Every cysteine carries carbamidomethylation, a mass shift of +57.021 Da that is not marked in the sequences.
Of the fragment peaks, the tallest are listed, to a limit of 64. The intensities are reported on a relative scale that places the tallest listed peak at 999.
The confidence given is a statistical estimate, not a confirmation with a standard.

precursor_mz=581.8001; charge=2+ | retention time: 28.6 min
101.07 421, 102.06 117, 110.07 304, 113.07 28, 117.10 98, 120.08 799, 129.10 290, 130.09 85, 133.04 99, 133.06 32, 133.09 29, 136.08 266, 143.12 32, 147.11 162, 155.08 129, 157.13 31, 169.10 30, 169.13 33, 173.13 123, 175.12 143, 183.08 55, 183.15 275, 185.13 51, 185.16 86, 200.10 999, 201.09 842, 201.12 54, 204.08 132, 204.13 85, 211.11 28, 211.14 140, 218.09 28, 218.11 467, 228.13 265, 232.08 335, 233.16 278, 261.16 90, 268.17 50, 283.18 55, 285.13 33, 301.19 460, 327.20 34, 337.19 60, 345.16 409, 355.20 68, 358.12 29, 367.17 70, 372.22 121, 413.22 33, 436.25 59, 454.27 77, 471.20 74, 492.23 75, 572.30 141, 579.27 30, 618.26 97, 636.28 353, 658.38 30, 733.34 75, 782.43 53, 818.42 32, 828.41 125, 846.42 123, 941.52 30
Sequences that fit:
  CALFSGPLVQA (confidence 99%)
Modifications: only the fixed ones; Calculated mass: 1161.5852 Da; Backbone bonds with an ion: 8 of 10; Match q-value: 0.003; Source protein: Talin rod domain-containing protein 1 (TLNRD1, Q9H1K6); Location: 247-257; Neutral mass: 1161.586 Da; Peptide ends: one end was not made by the enzyme; Order not shown by the fragments: C1-A2, Q10-A11
Assigned peaks: imm. Q at 101.07 | imm. F at 120.08 | a1 at 133.04 | y2-H2O at 200.10 | y2-NH3 at 201.09 | a2 at 204.08 | y2 at 218.11 | b2 at 232.08 | internal GPL at 268.17 | b3 at 345.16 | internal SGPL at 355.20 | b4 at 492.23 | b5 at 579.27 | b6 at 636.28 | b7 at 733.34 | a8 at 818.42 | b8-H2O at 828.41 | b8 at 846.42

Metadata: The sample under study is from Homo sapiens. The sample: strain: HEK293T; material: cell lysate; genotype: transient expression of GFP-TLNRD1; treatment: GFP-TLNRD1 bait; medium: DMEM with 10% fetal bovine serum; extract: GFP-Trap pulldown. Proteins were subjected to digestion with trypsin. Fragmentation: HCD; instrument: Orbitrap Fusion Lumos.